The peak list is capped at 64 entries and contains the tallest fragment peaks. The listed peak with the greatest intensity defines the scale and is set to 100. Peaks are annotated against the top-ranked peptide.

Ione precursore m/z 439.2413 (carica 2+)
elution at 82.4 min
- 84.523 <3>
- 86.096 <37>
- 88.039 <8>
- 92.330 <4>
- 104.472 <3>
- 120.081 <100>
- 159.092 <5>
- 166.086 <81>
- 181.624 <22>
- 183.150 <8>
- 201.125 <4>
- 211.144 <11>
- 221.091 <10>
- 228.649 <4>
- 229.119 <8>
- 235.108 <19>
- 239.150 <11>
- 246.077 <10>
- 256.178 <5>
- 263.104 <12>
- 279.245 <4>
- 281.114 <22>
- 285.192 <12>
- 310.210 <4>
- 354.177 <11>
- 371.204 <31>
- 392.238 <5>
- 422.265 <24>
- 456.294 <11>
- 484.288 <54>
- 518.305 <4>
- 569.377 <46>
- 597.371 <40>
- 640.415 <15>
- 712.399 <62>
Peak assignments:
166.086 → y1+ +F
281.114 → y2+ +D
256.178 → b2+ +VR
371.204 → b3+ +D
484.288 → b4+ +L
597.371 → b5+ +L
712.399 → b6+ +D
263.104 → y2-H2O+
239.150 → b2-NH3+
354.177 → b3-NH3+
456.294 → a4+
569.377 → a5+
201.125 → int. DL-CO
229.119 → int. DL
86.096 → L/I immonium
88.039 → D immonium
120.081 → F immonium
Proposed peptide: VRDLLDF (0.98)
Modifications: none
Mass error: -2.8 ppm
Explained intensity: 77%
Backbone bonds with an ion: 5 of 6
Protein match: Phosphoribulokinase, chloroplastic (At1g32060, P25697)
Protein positions: 180-186
Protein's organism: Arabidopsis thaliana
Measured neutral mass: 876.468 Da
Cleavage: one end was not made by the enzyme
Order not fixed by the main ion series: V1-R2

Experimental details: The sample was obtained from Arabidopsis thaliana. Sample details: genotype: DCS2 overexpression (YFP tag); treatment: immunoprecipitation bait DCS2 (YFP tag). Protein cleavage by trypsin. These are HCD spectra acquired on Orbitrap Fusion.